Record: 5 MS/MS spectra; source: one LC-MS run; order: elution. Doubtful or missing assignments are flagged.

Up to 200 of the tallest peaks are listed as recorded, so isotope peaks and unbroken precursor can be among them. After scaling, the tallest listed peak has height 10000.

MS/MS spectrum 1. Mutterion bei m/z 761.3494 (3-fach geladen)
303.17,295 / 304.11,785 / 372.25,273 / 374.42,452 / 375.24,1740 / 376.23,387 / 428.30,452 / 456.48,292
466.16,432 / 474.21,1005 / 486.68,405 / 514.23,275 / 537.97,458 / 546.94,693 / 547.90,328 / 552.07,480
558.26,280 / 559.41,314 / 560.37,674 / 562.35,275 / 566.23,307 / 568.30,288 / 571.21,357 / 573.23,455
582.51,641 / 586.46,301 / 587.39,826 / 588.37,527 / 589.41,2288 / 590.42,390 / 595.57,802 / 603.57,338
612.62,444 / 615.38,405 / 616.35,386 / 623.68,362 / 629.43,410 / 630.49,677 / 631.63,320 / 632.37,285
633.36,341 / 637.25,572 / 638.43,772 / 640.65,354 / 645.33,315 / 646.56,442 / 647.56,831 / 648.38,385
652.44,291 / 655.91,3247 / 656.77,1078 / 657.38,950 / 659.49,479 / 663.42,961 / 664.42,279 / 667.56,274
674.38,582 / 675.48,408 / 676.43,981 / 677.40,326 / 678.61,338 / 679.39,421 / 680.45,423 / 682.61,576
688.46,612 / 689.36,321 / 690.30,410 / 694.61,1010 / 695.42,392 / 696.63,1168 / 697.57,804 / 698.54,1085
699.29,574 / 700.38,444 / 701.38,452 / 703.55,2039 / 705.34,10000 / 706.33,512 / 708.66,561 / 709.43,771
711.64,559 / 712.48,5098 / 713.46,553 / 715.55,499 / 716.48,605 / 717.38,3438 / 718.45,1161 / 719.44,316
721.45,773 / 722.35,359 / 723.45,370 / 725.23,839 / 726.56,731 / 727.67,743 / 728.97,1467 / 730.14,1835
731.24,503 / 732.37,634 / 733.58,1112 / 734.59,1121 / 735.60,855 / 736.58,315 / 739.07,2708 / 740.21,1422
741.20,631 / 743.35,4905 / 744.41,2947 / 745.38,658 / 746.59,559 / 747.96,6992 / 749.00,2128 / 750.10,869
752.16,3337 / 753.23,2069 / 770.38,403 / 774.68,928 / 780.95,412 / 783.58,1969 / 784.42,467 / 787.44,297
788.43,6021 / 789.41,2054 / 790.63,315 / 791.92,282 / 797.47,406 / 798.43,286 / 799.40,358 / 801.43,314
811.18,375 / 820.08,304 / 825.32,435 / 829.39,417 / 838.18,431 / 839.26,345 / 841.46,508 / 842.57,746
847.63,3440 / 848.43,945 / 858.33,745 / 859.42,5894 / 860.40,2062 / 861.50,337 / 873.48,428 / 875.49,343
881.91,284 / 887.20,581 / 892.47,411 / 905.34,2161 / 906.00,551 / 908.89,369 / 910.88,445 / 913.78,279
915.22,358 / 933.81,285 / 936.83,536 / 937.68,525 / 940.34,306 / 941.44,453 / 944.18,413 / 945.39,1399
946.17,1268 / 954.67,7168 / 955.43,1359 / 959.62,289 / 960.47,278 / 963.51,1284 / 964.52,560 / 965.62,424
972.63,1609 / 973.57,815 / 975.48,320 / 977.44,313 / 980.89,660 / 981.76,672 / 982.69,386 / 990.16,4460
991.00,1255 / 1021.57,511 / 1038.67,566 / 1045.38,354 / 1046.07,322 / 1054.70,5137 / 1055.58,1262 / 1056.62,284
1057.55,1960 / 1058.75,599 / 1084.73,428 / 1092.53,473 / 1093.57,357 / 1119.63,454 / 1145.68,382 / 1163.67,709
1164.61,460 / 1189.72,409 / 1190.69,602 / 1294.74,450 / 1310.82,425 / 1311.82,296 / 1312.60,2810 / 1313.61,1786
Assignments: 954.67: b18++, 747.96: b14++, 788.43: y7, 859.42: y8, 1054.70: b20++, 712.48: b13++, 743.35: b7-H2O, 990.16: b19++, 847.63: b16++, 717.38: y6, 655.91: b12++, 744.41: b7-H2O 13C, 739.07: b14-H2O++, 589.41: y5, 905.34: b17++, 860.40: y8 13C, 789.41: y7 13C, 783.58: b15++, 375.24: y3, 972.63: y9, 718.45: y6 13C, 474.21: y4, 973.57: y9 13C, 858.33: b8, 1190.69: y11, 674.38: b6, 1092.53: b10, 1119.63: y10, 590.42: y5 13C, 376.23: y3 13C, 1093.57: b10 13C
Possible peptides: {"ADRDESSPYAAM(ox)LAAQDVAQ(deam)R": "95%"}
PTMs: oxidation on M12 and deamidation on Q20
Error: -0.8 ppm
Protein match: Small ribosomal subunit protein uS11 (RPS14, P62263)
Location: 64-84

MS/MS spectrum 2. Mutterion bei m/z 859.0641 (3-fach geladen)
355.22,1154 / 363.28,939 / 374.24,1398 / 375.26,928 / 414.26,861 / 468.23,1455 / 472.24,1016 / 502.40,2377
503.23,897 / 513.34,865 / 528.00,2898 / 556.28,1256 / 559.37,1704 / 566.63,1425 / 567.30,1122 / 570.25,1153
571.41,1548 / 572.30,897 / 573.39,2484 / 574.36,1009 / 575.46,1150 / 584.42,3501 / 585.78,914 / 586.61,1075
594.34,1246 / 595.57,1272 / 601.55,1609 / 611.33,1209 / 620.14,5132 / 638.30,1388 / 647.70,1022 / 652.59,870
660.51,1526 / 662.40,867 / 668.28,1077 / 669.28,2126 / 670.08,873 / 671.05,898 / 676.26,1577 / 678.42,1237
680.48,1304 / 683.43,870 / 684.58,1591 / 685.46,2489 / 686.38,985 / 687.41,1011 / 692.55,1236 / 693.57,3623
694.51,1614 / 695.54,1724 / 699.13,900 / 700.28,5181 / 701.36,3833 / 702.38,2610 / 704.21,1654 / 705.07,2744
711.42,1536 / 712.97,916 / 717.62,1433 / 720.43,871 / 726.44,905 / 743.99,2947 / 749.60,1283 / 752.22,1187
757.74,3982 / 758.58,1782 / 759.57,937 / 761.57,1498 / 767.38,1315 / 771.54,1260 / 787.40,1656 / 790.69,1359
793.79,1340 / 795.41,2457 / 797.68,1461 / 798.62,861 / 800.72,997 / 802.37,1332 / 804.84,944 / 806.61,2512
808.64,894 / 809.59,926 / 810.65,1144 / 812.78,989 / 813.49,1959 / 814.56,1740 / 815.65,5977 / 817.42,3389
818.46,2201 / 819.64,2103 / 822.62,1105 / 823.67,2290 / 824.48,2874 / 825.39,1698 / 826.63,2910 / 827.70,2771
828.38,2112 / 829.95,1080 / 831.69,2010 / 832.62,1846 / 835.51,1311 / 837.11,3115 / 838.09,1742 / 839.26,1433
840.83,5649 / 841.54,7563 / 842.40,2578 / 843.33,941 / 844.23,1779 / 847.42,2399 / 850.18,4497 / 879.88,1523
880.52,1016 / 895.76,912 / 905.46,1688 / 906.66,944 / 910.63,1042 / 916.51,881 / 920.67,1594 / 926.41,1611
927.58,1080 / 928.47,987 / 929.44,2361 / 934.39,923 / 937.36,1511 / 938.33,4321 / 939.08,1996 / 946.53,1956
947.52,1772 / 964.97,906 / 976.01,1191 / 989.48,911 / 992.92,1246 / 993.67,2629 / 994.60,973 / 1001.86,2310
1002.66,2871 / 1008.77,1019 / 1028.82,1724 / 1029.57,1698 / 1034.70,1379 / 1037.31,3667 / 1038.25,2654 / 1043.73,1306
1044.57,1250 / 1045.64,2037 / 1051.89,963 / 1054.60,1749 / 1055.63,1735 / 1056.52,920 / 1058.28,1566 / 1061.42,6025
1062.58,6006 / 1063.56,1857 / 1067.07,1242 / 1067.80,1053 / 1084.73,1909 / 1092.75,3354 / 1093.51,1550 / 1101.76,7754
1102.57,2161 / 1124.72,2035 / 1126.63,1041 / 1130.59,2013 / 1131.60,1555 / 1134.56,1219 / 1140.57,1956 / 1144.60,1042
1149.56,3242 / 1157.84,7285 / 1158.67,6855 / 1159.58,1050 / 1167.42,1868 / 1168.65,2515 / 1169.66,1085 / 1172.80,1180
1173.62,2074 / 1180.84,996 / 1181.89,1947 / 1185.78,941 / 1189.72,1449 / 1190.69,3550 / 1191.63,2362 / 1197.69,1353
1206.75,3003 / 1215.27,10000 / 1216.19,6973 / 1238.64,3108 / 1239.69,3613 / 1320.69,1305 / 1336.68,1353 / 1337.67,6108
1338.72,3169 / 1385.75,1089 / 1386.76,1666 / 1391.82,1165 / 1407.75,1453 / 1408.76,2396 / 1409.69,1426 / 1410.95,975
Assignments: 1215.27: b21++, 1101.76: b19++, 1157.84: b20++, 1337.67: y11, 1061.42: y9, 815.65: b14++, 700.28: b6, 620.14: b11++, 938.33: y16++, 757.74: b13++, 1037.31: b18++, 693.57: b12++, 1190.69: y10, 584.42: b10++, 817.42: y7, 1338.72: y11 13C, 1238.64: b11 or y21++, 705.07: y12++, 573.39: y5, 1408.76: y12, 502.40: y4, 1191.63: y10 13C, 818.46: y7 13C, 946.53: y8, 926.41: b8, 761.57: y13++, 1409.69: y12 13C, 374.24: y3, 1067.07: y18++, 1385.75: b12, 927.58: b8 13C, 574.36: y5 13C, 503.23: y4 13C
Possible peptides: {"VNDNKEPEQIAFQ(deam)DEDEAQLNK": "90%"}
PTMs: deamidation on Q13
Error: -0.7 ppm
Protein match: Chromatin assembly factor 1 subunit B (CHAF1B, Q13112)
Location: 95-116

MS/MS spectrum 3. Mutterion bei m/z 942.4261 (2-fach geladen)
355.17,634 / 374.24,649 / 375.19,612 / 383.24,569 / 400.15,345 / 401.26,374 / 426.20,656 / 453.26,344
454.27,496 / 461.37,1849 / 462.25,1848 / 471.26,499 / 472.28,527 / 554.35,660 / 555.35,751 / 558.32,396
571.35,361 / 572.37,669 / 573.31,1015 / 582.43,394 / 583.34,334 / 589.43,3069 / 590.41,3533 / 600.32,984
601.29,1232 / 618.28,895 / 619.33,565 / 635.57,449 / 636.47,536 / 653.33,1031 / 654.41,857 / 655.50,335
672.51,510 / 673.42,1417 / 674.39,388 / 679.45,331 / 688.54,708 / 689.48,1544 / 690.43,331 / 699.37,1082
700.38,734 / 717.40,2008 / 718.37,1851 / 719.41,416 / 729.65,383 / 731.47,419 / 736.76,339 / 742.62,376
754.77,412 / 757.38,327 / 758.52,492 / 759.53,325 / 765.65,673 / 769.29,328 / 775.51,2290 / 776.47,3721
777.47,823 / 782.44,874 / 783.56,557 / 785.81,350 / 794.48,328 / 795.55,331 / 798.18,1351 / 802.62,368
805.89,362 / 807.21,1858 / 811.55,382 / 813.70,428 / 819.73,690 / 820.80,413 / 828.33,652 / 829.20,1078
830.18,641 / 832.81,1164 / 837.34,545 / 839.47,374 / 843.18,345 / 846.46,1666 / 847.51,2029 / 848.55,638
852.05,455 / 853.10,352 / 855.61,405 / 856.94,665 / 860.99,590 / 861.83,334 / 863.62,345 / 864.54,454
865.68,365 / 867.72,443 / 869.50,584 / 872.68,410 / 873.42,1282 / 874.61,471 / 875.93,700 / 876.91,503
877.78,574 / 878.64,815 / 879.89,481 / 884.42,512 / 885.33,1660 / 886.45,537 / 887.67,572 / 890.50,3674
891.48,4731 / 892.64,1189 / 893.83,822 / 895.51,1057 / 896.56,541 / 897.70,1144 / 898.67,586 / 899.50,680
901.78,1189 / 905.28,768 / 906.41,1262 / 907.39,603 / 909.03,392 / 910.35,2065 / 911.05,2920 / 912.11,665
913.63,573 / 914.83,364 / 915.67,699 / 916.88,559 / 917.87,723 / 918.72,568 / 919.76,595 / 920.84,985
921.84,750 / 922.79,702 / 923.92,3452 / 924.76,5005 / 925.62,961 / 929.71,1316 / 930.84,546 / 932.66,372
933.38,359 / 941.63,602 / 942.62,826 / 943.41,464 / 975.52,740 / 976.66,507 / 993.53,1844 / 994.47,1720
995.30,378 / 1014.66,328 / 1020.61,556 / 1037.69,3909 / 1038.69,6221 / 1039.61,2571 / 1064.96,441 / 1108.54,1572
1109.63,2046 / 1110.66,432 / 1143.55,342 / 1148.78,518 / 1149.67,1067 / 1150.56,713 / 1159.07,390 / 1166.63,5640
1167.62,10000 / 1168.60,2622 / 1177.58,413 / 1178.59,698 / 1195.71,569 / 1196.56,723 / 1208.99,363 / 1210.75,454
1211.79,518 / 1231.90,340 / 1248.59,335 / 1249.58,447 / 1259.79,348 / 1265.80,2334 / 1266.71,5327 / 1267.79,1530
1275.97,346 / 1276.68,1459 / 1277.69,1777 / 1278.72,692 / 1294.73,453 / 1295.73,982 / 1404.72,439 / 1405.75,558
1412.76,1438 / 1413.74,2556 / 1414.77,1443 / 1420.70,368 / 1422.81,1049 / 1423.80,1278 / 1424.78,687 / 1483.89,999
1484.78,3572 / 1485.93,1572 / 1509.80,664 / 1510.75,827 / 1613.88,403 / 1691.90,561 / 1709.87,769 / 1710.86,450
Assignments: 1167.62: y10, 1038.69: y9, 1266.71: y11, 891.48: y8, 776.47: y7, 1484.78: y13, 590.41: y5, 1168.60: y10 13C, 1039.61: y9 13C, 1413.74: y12, 717.40: b7, 993.53: b9, 1277.69: b12-NH3, 846.46: b8, 1108.54: b10, 1485.93: y13 13C, 689.48: y6, 1267.79: y11 13C, 1276.68: b12-H2O, 1414.77: y12 13C, 601.29: b6-NH3, 892.64: y8 13C, 699.37: b7-H2O, 1422.81: b13, 573.31: y5-NH3, 600.32: b6-H2O, 618.28: b6, 777.47: y7 13C, 1709.87: b16, 975.52: b9-H2O, 1178.59: b11-NH3, 1278.72: b12-NH3 13C, 572.37: y5-H2O, 1509.80: b14, 383.24: b4-NH3, 1691.90: b16-H2O, 1405.75: b13-NH3, 1020.61: y9-H2O, 976.66: b9-H2O 13C, 471.26: b5, 454.27: b5-NH3, 758.52: y7-H2O, 1294.73: b12, 1710.86: b16 13C, 1404.72: b13-H2O, 1177.58: b11-H2O, 1613.88: y14, 453.26: b5-H2O, 690.43: y6 13C
Possible peptides: {"NGVQ(deam)AM(ox)VEFDSVQSAQ(deam)R": "40%", "NGVQ(deam)AM(ox)VEFDSVQ(deam)SAQR": "30%", "N(deam)GVQAM(ox)VEFDSVQSAQ(deam)R": "15%", "N(deam)GVQAM(ox)VEFDSVQ(deam)SAQR": "15%"}
Positional isomers that this scan does not fully resolve.
Protein match: Heterogeneous nuclear ribonucleoprotein L (HNRNPL, P14866)
Location: 230-246

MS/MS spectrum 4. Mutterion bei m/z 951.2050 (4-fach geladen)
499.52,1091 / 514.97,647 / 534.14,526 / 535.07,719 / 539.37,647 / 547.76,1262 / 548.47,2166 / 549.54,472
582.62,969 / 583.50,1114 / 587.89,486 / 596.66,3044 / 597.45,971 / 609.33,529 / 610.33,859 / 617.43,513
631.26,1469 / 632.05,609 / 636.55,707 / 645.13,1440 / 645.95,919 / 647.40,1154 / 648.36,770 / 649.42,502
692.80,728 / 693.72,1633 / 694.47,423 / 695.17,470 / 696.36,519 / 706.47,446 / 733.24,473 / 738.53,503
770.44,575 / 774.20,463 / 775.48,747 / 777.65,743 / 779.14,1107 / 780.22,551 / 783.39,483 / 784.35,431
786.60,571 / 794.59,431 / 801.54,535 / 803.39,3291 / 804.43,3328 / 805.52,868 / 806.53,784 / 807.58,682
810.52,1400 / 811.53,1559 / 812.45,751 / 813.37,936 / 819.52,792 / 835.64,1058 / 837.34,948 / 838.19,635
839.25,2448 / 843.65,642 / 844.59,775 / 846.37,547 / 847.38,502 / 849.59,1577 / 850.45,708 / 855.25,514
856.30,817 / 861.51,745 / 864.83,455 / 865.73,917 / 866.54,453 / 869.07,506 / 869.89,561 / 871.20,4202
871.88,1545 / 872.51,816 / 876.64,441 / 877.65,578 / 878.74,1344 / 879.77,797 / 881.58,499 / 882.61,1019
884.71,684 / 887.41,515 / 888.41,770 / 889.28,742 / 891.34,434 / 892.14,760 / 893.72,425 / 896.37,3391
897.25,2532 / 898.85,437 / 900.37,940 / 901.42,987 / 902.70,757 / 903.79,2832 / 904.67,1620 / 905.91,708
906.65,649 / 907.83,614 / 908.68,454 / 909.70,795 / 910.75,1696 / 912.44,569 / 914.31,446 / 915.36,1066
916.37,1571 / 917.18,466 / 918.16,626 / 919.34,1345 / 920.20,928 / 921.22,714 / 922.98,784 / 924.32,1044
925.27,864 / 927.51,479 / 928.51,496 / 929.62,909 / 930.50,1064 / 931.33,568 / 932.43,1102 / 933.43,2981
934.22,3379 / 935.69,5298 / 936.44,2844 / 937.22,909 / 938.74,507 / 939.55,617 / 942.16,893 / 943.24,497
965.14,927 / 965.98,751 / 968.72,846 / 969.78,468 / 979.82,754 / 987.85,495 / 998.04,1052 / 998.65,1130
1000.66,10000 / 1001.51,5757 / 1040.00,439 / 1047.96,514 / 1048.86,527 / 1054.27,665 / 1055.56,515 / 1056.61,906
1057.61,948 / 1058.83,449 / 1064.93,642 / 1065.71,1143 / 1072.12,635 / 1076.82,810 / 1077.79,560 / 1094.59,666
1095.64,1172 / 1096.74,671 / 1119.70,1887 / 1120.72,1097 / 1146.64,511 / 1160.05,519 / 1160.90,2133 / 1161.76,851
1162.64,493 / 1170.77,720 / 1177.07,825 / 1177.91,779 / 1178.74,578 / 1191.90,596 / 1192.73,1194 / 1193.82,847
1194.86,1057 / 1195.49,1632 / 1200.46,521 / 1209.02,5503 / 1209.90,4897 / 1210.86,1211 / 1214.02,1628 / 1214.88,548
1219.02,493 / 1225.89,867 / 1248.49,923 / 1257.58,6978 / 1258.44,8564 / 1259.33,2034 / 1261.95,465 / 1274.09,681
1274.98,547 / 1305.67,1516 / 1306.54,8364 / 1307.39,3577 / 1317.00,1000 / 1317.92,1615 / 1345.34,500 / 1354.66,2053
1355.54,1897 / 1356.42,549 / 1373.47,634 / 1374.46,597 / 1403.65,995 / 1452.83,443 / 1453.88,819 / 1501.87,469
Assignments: 1000.66: y28+++, 1306.54: y24++, 1257.58: y23++, 1209.02: y22++, 871.20: y24+++, 803.39: b7, 596.66: b11++, 936.44: b17++, 1354.66: y25++, 811.53: y7, 547.76: b10++, 499.52: b9++, 1057.61: y9, 900.37: b8, 965.14: b18++ or b27+++, 1453.88: y13, 812.45: y7 13C, 1094.59: b10, 609.33: b5
Possible peptides: {"YGPQYGHPPPPPPPPEYGPHADSPVLM(ox)VYGLDQ(deam)SK": "65%", "YGPQYGHPPPPPPPPEYGPHADSPVLM(ox)VYGLDQSK selected as M+1": "10%"}
The 1 Da shift has two readings: isotope or deamidation.

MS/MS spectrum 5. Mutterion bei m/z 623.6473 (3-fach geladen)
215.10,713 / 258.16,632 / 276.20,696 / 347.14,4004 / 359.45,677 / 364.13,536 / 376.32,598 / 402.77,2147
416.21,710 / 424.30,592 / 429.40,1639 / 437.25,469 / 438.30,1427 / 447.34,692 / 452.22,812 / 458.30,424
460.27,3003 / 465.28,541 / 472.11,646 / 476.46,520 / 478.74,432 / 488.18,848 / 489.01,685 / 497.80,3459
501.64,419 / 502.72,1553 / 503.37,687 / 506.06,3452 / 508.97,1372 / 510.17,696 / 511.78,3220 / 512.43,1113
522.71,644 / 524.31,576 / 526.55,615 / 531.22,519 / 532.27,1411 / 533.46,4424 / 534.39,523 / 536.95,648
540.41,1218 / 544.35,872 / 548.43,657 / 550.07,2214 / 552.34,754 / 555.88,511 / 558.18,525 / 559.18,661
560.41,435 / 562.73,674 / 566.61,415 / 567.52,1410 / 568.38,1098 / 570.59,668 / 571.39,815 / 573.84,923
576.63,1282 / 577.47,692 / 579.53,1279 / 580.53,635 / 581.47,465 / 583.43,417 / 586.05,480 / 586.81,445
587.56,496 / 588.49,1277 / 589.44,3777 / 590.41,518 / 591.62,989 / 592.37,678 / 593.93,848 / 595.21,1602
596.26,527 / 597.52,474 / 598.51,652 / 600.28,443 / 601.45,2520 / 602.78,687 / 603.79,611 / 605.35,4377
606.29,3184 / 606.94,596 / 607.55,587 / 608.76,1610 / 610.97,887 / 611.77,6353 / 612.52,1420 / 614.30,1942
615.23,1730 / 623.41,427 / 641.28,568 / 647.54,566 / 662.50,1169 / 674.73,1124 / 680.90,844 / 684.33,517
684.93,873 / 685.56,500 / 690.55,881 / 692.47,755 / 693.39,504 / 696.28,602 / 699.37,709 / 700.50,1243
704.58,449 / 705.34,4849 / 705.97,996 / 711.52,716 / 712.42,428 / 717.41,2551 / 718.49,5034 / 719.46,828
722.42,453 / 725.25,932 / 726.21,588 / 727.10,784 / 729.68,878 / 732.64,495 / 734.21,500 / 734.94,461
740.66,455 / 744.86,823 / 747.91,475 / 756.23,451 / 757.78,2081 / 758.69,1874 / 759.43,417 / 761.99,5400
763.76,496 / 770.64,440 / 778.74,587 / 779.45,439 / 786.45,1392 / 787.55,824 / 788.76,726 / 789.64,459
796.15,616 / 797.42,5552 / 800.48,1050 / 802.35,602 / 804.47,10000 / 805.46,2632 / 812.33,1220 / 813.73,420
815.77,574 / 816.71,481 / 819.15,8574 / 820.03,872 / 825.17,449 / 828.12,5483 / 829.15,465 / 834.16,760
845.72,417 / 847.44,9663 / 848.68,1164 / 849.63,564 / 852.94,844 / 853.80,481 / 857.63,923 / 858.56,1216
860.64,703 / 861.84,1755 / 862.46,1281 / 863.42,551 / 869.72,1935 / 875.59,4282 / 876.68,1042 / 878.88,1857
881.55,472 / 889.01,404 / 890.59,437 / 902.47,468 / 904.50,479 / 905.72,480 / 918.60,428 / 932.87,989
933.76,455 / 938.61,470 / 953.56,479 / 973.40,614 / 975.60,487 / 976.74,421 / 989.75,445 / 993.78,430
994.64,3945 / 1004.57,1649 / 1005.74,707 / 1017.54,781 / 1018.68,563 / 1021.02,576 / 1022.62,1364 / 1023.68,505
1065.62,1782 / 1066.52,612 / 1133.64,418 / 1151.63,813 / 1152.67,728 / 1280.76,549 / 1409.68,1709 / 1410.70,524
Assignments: 804.47: y7, 847.44: b8, 797.42: b15++, 828.12: y15++, 761.99: b14++, 718.49: b7, 705.34: b13++, 533.46: b10++, 875.59: y8, 347.14: y3, 994.64: b9, 589.44: y5, 497.80: b9++, 511.78: y9++, 460.27: y4, 805.46: y7 13C, 717.41: y6, 601.45: b6-H2O, 402.77: y7++, 878.88: y16++, 1065.62: b10, 861.84: b16++, 1409.68: b13, 438.30: y8++, 786.45: y7-H2O, 1022.62: y9, 576.63: y10++, 700.50: b7-H2O or y6-NH3, 876.68: y8 13C, 719.46: b7 13C, 787.55: y7-H2O 13C, 571.39: y5-H2O, 1151.63: y10, 215.10: b2, 276.20: y2, 1066.52: b10 13C, 1280.76: b12, 1410.70: b13 13C, 590.41: y5 13C, 1023.68: y9 13C
Possible peptides: {"ITGEAFVQ(deam)FASQELAEK": "99%"}
PTMs: deamidation on Q8
Error: -0.2 ppm
Protein match: Heterogeneous nuclear ribonucleoprotein F (HNRNPF, P52597)
Location: 151-167

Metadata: Derived from Homo sapiens. Digested with trypsin. Expect fragment mass errors of up to 0.5 m/z.